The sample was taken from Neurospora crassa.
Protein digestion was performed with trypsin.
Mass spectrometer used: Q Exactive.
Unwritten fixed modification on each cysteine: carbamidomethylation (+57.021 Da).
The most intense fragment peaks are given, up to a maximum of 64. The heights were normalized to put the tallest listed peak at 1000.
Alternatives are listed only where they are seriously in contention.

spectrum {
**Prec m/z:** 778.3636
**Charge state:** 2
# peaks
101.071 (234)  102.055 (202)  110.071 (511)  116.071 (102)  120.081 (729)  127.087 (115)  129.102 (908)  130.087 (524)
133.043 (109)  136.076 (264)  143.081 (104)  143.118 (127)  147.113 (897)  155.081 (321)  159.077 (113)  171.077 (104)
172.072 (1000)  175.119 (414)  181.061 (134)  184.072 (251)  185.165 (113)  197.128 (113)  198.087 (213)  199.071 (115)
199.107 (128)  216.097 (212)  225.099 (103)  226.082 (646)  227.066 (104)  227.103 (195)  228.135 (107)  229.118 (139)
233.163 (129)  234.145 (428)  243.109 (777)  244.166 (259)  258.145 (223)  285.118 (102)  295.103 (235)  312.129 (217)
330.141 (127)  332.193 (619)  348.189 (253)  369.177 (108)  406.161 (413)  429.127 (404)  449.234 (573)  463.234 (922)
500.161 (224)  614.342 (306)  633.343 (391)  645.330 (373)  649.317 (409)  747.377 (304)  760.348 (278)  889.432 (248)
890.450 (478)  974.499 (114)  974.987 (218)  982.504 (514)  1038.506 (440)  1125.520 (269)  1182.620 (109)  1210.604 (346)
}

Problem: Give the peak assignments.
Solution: 147.113 (y1), 332.193 (y3), 463.234 (y4), 633.343 (y6), 747.377 (y7), 1038.506 (y10), 172.072 (b2), 243.109 (b3), 330.141 (b4), 129.102 (y1-H2O), 130.087 (y1-NH3), 258.145 (y2-NH3), 225.099 (b3-H2O), 226.082 (b3-NH3), 312.129 (b4-H2O), 159.077 (int(AS)), 198.087 (int(GAS-H2O)), 216.097 (int(GAS)), 101.071 (Imm-Q), 120.081 (Imm-F)

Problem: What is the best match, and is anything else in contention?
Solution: NGASTSGSFNGIMGQK (prob. 99%)

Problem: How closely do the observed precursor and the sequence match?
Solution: theoretical_mz=778.3621; error=+1.9 ppm.